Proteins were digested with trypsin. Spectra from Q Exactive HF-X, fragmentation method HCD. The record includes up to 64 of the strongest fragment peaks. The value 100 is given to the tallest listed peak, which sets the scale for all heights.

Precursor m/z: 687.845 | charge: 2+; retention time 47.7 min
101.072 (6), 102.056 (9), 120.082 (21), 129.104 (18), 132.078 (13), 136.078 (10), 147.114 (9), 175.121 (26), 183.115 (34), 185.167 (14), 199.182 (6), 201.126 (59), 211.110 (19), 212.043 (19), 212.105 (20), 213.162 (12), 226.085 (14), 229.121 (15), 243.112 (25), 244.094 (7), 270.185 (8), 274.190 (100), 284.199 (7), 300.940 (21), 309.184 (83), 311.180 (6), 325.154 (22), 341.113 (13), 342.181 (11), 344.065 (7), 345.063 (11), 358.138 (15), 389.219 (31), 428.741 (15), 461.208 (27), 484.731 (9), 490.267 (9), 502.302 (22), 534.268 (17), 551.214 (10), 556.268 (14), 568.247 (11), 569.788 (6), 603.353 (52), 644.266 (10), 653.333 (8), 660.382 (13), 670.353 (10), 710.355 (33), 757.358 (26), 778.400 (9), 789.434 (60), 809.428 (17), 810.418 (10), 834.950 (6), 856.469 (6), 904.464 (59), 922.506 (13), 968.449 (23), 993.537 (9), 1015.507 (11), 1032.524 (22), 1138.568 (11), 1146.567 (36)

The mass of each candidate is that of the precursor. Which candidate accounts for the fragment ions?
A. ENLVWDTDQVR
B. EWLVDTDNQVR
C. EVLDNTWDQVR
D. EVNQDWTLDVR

Answer: D, EVNQDWTLDVR.

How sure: 0.99
Fragment ions: immonium Q = 101.072, a1 = 102.056, y1 = 175.121, a2 = 201.126, b2-H2O = 211.110, b2 = 229.121, NQ internal = 243.112, QD internal = 244.094, y2 = 274.190, b3-H2O = 325.154, VNQ internal = 342.181, NQD internal = 358.138, y3 = 389.219, y4 = 502.302, b5-H2O = 568.247, y5 = 603.353, y6 = 789.434, y7 = 904.464, y8 = 1032.524, y9 = 1146.567